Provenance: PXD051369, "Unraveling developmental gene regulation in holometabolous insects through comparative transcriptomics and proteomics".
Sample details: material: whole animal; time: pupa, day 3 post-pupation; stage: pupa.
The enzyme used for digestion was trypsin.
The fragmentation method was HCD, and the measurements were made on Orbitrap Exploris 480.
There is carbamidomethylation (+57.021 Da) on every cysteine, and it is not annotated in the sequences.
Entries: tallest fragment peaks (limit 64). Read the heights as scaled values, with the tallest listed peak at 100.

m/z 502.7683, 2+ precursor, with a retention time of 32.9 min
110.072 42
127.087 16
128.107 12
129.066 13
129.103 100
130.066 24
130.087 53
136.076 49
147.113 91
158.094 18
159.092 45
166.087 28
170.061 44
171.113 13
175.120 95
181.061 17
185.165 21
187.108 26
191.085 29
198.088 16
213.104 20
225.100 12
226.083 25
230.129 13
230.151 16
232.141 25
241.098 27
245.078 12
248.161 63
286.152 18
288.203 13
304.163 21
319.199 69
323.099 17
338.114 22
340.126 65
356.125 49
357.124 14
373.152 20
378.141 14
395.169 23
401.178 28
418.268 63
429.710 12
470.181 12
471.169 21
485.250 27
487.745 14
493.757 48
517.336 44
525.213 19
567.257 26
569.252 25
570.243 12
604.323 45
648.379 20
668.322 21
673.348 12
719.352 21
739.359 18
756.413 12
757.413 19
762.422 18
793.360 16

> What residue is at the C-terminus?
Lysine, written K.

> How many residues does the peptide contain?
Peptide length = 9 residues.

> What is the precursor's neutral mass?
Applying (m/z − 1.00728) × 2 yields 1003.522 Da.

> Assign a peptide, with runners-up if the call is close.
QNNMVVATK
Chance of being right: 90%
Other possibilities: n/a

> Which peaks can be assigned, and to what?
- 147.113: y1+
- 248.161: y2+
- 319.199: y3+
- 418.268: y4+
- 517.336: y5+
- 648.379: y6+
- 762.422: y7+
- 129.103: y1-H2O+
- 130.087: y1-NH3+
- 230.151: y2-H2O+
- 225.100: b2-H2O+
- 226.083: b2-NH3+
- 340.126: b3-NH3+
- 470.181: b4-H2O+
- 471.169: b4-NH3+
- 569.252: b5-H2O+
- 668.322: b6-H2O+
- 739.359: b7-H2O+
- 493.757: precursor-H2O++

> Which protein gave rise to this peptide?
Sex-specific storage-protein 1 (SP1, P09179), residues 320 to 328 (other genes whose proteins hold it: 1).

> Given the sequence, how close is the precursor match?
The theoretical m/z is 502.7633, which gives an error of +9.9 ppm.